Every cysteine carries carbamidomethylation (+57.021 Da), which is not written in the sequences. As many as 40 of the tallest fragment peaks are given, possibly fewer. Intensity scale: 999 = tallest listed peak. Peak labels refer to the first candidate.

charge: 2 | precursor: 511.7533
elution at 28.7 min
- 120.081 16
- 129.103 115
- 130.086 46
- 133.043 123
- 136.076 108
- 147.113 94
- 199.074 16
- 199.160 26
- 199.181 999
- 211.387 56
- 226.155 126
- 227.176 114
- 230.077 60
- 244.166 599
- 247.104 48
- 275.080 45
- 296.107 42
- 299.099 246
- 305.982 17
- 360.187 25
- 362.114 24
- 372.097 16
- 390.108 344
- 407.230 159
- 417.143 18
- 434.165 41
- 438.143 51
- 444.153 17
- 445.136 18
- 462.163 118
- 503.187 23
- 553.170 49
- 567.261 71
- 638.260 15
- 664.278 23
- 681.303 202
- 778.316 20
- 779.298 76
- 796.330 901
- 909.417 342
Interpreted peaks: 147.11 y1 +K | 244.17 y2 +P | 407.23 y3 +Y | 567.26 y4 +C | 681.30 y5 +N | 796.33 y6 +D | 909.42 y7 +I | 227.18 b2 +II | 129.10 y1-H2O | 130.09 y1-NH3 | 226.16 y2-H2O | 664.28 y5-NH3 | 778.32 y6-H2O | 779.30 y6-NH3 | 199.18 a2 | 230.08 int. DN | 275.08 int. NC | 390.11 int. DNC | 438.14 int. NCY | 553.17 int. DNCY | 133.04 imm(C(cam)) | 136.08 imm(Y)
Proposed peptide: IIDNCYPK
Certainty: confident
Chemical formula: C45H71N11O14S
Error: +1.7 ppm
Share of listed intensity explained: 86%
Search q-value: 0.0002
Protein: Exosporium glycoprotein (bclA1, Q18D69)
Location: 177-184
Protein's organism: Clostridioides difficile
Order not fixed by the main ion series: none

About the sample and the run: Origin (species): Clostridioides difficile 630. Experimental condition: strain: 630; material: spores; extract: total spore proteins, urea 8 M. The peptides result from digestion with trypsin. Tandem mass spectra were obtained on Q Exactive HF by means of HCD fragmentation.